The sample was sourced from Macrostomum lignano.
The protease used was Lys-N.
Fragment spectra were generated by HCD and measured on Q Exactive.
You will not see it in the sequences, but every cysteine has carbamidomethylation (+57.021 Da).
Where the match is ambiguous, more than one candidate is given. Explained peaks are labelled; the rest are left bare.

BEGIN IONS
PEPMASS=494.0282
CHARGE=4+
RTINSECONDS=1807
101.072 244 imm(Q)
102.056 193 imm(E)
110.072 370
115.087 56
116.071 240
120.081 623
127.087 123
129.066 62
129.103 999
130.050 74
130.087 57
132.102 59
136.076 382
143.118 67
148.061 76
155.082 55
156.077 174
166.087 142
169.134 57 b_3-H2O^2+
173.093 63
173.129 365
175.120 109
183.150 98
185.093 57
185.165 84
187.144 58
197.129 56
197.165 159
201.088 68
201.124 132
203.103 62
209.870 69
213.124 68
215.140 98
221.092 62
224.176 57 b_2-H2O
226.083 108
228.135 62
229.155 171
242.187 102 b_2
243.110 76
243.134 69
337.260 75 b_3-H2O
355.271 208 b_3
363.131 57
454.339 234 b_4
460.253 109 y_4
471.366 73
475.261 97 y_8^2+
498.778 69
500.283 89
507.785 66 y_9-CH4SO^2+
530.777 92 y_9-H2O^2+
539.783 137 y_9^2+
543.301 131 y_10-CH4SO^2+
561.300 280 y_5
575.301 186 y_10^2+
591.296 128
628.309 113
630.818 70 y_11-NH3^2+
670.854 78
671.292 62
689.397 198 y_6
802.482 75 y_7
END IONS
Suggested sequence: KLLVQNQAEM[Oxidation]IKTGRLD [99%]
Chemical formula: C84H149N25O27S | Calculated monoisotopic mass: 1972.0775 Da | Precursor error: +3.1 ppm | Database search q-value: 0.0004 | Protein: ADP/ATP translocase (BOX15_Mlig015634g1, A0A267FYQ0) | Neutral mass: 1972.084 Da | Stretches of unproven order: K1-L2, Q5-Q7, G14-D17